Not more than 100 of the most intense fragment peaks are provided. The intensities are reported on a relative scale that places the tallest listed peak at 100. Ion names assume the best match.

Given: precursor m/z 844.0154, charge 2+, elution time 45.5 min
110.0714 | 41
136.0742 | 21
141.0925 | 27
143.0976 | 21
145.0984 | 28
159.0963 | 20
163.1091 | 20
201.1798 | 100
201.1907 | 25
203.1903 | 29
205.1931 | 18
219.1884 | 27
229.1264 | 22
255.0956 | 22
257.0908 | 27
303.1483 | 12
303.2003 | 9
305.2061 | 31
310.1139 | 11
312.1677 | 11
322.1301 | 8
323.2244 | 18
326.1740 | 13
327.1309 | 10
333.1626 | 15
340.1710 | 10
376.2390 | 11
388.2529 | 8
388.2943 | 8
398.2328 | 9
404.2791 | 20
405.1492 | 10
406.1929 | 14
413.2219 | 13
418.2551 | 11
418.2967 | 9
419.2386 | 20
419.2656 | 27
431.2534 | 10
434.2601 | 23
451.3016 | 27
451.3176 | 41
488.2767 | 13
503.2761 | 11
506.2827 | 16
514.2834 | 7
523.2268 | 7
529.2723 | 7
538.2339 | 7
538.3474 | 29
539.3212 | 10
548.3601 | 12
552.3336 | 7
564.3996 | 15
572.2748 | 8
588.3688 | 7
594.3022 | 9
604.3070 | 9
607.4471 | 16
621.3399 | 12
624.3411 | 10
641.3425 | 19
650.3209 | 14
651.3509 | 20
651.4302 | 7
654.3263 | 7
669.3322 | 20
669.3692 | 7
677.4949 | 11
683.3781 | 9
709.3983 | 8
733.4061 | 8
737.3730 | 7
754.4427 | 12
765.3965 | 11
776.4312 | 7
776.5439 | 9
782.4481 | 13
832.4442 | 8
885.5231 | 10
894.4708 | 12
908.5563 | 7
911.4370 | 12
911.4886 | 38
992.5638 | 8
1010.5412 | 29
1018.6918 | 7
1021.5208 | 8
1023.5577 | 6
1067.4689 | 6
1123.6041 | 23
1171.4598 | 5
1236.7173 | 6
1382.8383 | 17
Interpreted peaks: 136.0742 (imm. Y), 451.3176 (y1), 488.2767 (b2-18), 506.2827 (b2), 564.3996 (y2), 651.3509 (b3-18), 677.4949 (y3), 754.4427 (a4), 765.3965 (b4-17), 776.5439 (y4), 782.4481 (b4), 911.4886 (b5), 1010.5412 (b6), 1018.6918 (y6), 1236.7173 (b8)
Suggested sequence: (itraq8)-NSYLEVLLK(itraq8), high, 99%
Formula: C64[13C]14H131N17[15N]2O21
Monoisotopic mass: 1686.0177 Da
Share of listed intensity explained: 18%
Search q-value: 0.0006
Species: Rattus norvegicus
Observed mass: 1686.016 Da
Residues the ladder does not order: N1-S2

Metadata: The biological source of the sample is Rattus norvegicus. Sample conditions: strain: Sprague-Dawley; material: whole brain tissue; time: 24 h after surgery; mixed groups: cecal ligation and puncture sepsis and sham surgery. Protease: trypsin. Acquired on TripleTOF 5600.